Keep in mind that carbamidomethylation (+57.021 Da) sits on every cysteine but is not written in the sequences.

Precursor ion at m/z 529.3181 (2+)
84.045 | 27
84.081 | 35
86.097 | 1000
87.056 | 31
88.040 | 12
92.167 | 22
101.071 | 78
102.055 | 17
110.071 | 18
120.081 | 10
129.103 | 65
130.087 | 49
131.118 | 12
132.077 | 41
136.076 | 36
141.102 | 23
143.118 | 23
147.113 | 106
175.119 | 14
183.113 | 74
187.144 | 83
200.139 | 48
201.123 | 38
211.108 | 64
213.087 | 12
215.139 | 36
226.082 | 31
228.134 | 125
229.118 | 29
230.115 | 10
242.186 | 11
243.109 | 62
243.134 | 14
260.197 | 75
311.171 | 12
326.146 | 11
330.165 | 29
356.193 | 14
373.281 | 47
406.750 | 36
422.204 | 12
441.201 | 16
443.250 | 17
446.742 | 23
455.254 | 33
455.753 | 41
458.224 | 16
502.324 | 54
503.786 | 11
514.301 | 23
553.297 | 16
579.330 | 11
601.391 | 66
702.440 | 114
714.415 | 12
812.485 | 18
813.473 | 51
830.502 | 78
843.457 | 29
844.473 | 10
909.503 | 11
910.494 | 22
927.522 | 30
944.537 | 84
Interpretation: INQTVEILK [very high]
Error: +3.5 ppm; Intensity explained: 81%; Measured neutral mass: 1056.622 Da
Peaks accounted for: 147.113 is y1, 260.197 is y2, 373.281 is y3, 502.324 is y4, 601.391 is y5, 702.440 is y6, 830.502 is y7, 944.537 is y8, 228.134 is b2, 356.193 is b3, 129.103 is y1-H2O, 130.087 is y1-NH3, 242.186 is y2-H2O, 812.485 is y7-H2O, 813.473 is y7-NH3, 406.750 is y7-H2O^2+, 927.522 is y8-NH3, 211.108 is b2-NH3, 200.139 is a2, 183.113 is int. TV-H2O, 201.123 is int. TV, 215.139 is int. EI-CO, 229.118 is int. VE, 230.115 is int. QT, 243.109 is int. NQ, 243.134 is int. EI, 330.165 is int. TVE, 443.250 is int. TVEI, 458.224 is int. QTVE, 84.045 is imm. E-H2O, 84.081 is imm. K-NH3, 86.097 is imm. L/I, 87.056 is imm. N, 101.071 is imm. Q, 102.055 is imm. E

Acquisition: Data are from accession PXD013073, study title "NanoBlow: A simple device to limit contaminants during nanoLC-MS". Sample: Mus musculus. Sample conditions: material: brain tryptic digest; dose: 500 ng peptide injected. Proteins were proteolysed with trypsin. The measurements used Q Exactive as the mass spectrometer and HCD for fragmentation.